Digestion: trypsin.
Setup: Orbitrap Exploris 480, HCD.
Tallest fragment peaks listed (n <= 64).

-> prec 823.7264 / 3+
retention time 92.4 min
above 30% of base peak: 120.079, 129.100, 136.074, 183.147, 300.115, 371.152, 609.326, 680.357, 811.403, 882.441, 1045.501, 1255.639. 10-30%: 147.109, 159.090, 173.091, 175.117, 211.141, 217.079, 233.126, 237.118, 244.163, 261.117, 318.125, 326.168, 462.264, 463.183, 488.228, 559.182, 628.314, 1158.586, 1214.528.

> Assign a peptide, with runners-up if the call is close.
SETAVTYDSPYPLYAMAFSSLR 99%

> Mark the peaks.
136.07 is imm Y; 882.44 is y8; 1255.64 is y11; 1045.50 is y9; 609.33 is y5; 811.40 is y7; 680.36 is y6; 120.08 is imm F; 371.15 is b4-18; 300.12 is b3-18; 183.15 is PL-28 internal; 1158.59 is y10; 175.12 is y1; 217.08 is b2; 488.23 is b5; 628.31 is y11(2+); 173.09 is TA internal; 211.14 is PL internal; 318.13 is b3; 462.26 is y4

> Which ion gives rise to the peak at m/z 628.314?
m/z 628.314 represents y11(2+), namely the last 11 residues (PLYAMAFSSLR), charge 2+.